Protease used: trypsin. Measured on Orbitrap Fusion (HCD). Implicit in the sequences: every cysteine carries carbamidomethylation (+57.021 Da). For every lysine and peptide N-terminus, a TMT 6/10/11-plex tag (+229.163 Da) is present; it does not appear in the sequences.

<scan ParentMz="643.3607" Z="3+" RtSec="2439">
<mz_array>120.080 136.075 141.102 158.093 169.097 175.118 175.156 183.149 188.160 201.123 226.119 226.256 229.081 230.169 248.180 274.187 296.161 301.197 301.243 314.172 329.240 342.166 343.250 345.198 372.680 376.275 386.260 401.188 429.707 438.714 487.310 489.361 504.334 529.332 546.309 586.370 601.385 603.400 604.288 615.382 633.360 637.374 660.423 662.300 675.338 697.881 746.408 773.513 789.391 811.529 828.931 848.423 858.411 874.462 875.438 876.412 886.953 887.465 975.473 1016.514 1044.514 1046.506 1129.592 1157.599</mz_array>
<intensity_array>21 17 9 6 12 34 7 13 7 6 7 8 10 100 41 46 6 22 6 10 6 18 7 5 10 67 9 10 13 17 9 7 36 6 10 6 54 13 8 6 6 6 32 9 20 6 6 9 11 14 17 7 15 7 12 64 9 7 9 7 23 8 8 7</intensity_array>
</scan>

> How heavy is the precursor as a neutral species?
1927.060 Da, which is the difference m/z − 1.00728 multiplied by 3.

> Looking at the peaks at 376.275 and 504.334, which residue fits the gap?
The distance between the peaks is 128.059, which fits the residue mass of glutamine (Q), 128.059.

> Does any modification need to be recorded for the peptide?
No modification to report.

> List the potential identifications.
1. DMAGASGGVAAPLPQK, probability 99%

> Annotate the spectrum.
230.169  cleaved tag
376.275  y1
876.412  b8
601.385  y3
504.334  y2
301.197  y3++
675.338  b5
858.411  b8-H2O
811.529  y5
975.473  b9
487.310  y2-NH3
604.288  b4
1046.506  b10
345.198  b1

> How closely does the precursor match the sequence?
The theoretical m/z is 643.3607, which gives an error of 0.0 ppm.

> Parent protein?
Low-density lipoprotein receptor-related protein 12 (LRP12, Q9Y561), residues 663 to 678.

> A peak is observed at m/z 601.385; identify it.
What appears at m/z 601.385 is y3, namely the last 3 residues (PQK), charge 1+.